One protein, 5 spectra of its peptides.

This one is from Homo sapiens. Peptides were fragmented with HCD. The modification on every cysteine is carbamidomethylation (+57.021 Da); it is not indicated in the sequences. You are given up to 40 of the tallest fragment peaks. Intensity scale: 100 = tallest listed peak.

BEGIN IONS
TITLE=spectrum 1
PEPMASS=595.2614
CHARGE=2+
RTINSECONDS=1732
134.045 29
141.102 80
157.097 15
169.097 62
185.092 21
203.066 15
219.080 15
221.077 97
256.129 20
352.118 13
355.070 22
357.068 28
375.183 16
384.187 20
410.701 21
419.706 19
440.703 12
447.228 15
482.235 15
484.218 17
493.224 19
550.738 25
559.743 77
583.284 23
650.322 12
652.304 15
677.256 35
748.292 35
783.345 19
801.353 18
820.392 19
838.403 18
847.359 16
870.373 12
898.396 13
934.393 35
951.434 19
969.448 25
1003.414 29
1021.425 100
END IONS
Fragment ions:
134.05  y1 +D
221.08  y2 +S
352.12  y3 +M
677.26  y6 +HTS
748.29  y7 +A
847.36  y8 +V
934.39  y9 +S
1021.43  y10 +S
559.74  y11^2+ +P
169.10  b2 +AP
256.13  b3 +S
650.32  b7
838.40  b9 +TS
419.71  b9^2+
969.45  b10 +M
203.07  y2-H2O
1003.41  y10-H2O
550.74  y11-H2O^2+
820.39  b9-H2O
410.70  b9-H2O^2+
951.43  b10-H2O
141.10  a2
157.10  internal PS-CO
185.09  internal PS
219.08  internal SM
Putative IDs:
#1 APSSVAHTSMSD: 99%

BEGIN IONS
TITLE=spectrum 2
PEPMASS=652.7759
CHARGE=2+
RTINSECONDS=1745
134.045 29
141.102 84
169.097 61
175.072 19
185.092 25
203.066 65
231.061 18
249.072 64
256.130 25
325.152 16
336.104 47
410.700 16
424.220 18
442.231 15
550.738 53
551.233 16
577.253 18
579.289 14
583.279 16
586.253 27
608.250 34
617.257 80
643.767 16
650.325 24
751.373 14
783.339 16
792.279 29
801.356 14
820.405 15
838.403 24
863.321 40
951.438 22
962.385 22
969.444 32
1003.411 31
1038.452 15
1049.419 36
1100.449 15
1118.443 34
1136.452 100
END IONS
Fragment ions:
134.05  y1 +N[Deamidated]
249.07  y2 +D
336.10  y3 +S
792.28  y7
863.32  y8 +A
962.39  y9 +V
1049.42  y10 +S
1136.45  y11 +S
617.26  y12^2+ +P
169.10  b2 +AP
256.13  b3 +S
442.23  b5 +SV
650.33  b7 +AH
751.37  b8 +T
838.40  b9 +S
969.44  b10 +M
586.25  b12^2+ +SD
231.06  y2-H2O
1118.44  y11-H2O
608.25  y12-H2O^2+
325.15  b4-H2O
424.22  b5-H2O
410.70  b9-H2O^2+
951.44  b10-H2O
577.25  b12-H2O^2+
141.10  a2
643.77  precursor-H2O^2+
175.07  internal SS
185.09  internal PS
203.07  internal SD
579.29  internal PSSVAH
Putative IDs:
#1 APSSVAHTSMSDN[Deamidated]: 99%

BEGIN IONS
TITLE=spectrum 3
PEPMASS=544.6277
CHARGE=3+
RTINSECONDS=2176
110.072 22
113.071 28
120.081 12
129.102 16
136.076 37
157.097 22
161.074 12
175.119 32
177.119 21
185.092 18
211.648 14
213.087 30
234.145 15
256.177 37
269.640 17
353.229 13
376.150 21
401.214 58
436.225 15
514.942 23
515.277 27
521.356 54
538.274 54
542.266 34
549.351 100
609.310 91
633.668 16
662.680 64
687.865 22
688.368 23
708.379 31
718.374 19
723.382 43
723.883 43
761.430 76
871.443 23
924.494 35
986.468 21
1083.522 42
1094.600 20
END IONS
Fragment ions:
175.12  y1 +R
401.21  y3 +PE
538.27  y4 +H
269.64  y4^2+
609.31  y5 +A
708.38  y6 +V
871.44  y7 +Y
436.23  y7^2+
986.47  y8 +D
1083.52  y9 +P
542.27  y9^2+
256.18  b2 +RV
353.23  b3 +P
177.12  b3^2+
549.35  b5 +PV
761.43  b7 +PD
924.49  b8 +Y
1094.60  b10 +VA
120.08  b2-NH3^2+
521.36  a5
185.09  internal PD-CO
213.09  internal PD
376.15  internal PDY
110.07  imm. H
136.08  imm. Y
Putative IDs:
#1 RVPPVPDYVAHPER: 99%

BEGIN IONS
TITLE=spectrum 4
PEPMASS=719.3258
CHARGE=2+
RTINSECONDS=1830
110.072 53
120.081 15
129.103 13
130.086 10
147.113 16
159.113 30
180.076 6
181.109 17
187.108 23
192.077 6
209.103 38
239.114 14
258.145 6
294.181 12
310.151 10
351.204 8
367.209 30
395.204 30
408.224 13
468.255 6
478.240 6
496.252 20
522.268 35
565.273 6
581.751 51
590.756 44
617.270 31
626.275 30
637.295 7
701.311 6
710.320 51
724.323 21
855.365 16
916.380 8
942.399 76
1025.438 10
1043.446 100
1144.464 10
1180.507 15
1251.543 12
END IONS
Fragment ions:
147.11  y1 +K
294.18  y2 +F
351.20  y3 +G
408.22  y4 +G
522.27  y5 +N
637.30  y6 +D
724.32  y7 +S
855.37  y8 +M
942.40  y9 +S
1043.45  y10 +T
1180.51  y11 +H
590.76  y11^2+
1251.54  y12 +A
626.28  y12^2+
187.11  b2 +SV
258.15  b3 +A
395.20  b4 +H
496.25  b5 +T
916.38  b9
1144.46  b12 +NGG
129.10  y1-H2O
130.09  y1-NH3
1025.44  y10-H2O
581.75  y11-H2O^2+
617.27  y12-H2O^2+
478.24  b5-H2O
565.27  b6-H2O
159.11  a2
367.21  a4
468.26  a5
710.32  precursor-H2O^2+
181.11  internal AH-CO
209.10  internal AH
239.11  internal HT
310.15  internal AHT
110.07  imm. H
120.08  imm. F
Putative IDs:
#1 SVAHTSMSDNGGFK: 99%

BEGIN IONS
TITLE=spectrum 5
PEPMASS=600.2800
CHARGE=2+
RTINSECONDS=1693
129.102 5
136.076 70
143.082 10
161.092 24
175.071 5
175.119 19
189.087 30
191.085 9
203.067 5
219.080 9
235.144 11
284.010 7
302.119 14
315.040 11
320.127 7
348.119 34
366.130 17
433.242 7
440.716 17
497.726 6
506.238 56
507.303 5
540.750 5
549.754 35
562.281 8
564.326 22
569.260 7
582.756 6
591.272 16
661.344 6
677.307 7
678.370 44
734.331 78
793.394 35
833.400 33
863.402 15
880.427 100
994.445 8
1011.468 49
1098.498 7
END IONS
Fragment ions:
175.12  y1 +R
507.30  y4 +GFK
564.33  y5 +G
678.37  y6 +N
793.39  y7 +D
880.43  y8 +S
440.72  y8^2+
1011.47  y9 +M
506.24  y9^2+
1098.50  y10 +S
549.75  y10^2+
189.09  b2 +TS
320.13  b3 +M
661.34  y6-NH3
863.40  y8-NH3
994.45  y9-NH3
497.73  y9-NH3^2+
540.75  y10-H2O^2+
302.12  b3-H2O
161.09  a2
591.27  precursor-H2O^2+
175.07  internal SD-CO
191.09  internal SM-CO
203.07  internal SD
219.08  internal SM
Putative IDs:
#1 TSMSDNGGFKR: 99%

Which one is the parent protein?
U5 small nuclear ribonucleoprotein TSSC4 (TSSC4, Q9Y5U2).

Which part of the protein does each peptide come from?
APSSVAHTSMSD (107-118), APSSVAHTSMSDN (107-119), SVAHTSMSDNGGFK (110-123), TSMSDNGGFKR (114-124), RVPPVPDYVAHPER (148-161).

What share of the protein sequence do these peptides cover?
10% of the sequence (32 out of 329 residues).